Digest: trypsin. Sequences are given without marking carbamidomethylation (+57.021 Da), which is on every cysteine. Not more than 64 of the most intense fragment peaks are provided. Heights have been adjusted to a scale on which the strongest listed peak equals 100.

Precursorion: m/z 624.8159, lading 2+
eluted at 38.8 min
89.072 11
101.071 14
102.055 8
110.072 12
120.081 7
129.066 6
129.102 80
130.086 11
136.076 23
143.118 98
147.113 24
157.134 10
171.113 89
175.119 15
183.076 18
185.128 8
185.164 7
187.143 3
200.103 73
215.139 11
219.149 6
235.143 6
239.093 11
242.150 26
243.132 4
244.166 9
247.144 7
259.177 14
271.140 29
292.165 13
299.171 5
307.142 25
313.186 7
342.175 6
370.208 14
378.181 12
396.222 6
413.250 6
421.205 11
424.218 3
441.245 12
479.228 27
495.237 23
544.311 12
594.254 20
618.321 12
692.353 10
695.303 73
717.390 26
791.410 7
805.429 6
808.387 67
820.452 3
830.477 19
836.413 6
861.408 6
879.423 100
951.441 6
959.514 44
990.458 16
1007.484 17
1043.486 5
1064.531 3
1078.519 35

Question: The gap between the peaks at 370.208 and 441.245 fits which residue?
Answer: Taking the difference yields 71.037, in agreement with alanine (A), residue mass 71.037.

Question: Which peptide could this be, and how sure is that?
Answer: AVAQAITDTACK [firm]

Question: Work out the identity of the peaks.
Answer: {"879.423": "y(8)", "143.118": "a(2)", "171.113": "b(2)", "129.102": "y(1)-H2O", "695.303": "y(6)", "200.103": "int(AQ)", "808.387": "y(7)", "1078.519": "y(10)", "271.140": "int(AQA)", "479.228": "y(4)", "242.150": "b(3)", "307.142": "y(2)", "147.113": "y(1)", "495.237": "y(9)-H2O^2", "594.254": "y(5)", "1007.484": "y(9)", "990.458": "y(9)-NH3", "101.071": "imm(Q)", "370.208": "b(4)", "441.245": "b(5)", "378.181": "y(3)", "215.139": "int(IT)", "130.086": "y(1)-NH3", "157.134": "int(AI-CO)", "185.128": "int(AI)", "313.186": "int(QAI)", "861.408": "y(8)-H2O", "413.250": "a(5)", "299.171": "int(VAQ)", "187.143": "int(IT-CO)", "424.218": "b(5)-NH3"}

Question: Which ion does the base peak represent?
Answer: The identity of the m/z 879.423 peak is y(8): the last 8 residues (AITDTACK), charge 1+.

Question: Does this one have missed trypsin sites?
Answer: It has none.

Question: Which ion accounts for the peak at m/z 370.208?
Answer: The peak at m/z 370.208 is b(4): the first 4 residues (AVAQ), charge 1+.